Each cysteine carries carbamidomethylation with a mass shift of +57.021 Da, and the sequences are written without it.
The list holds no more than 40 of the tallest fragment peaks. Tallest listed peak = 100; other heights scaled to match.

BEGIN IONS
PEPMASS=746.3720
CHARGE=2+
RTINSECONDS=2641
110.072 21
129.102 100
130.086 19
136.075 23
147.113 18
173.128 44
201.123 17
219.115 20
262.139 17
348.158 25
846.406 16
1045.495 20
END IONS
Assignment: SLM[Oxidation]VAQNDIEIDK (near certain, 99%)
Mods: oxidation on M3
Elemental formula: C62H106N16O24S
Calculated mass: 1490.7287 Da
Error: +0.5 ppm
Cleavages seen: 4 of 12
Protein's organism: Bacillus subtilis
Measured neutral mass: 1490.729 Da
Order taken from the database: S1-L2, V4-I11
Peaks accounted for: 147.113 = y1 +K, 262.139 = y2 +D, 201.123 = b2 +SL, 348.158 = b3 +M[Oxidation], 129.102 = y1-18, 130.086 = y1-17, 173.128 = a2

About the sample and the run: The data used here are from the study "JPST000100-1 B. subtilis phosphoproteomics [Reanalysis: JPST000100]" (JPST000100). The sample under study is from Bacillus subtilis. Recorded for this sample: extract: phosphopeptide enrichment. The digest was prepared with trypsin. MS/MS acquired on TripleTOF 5600.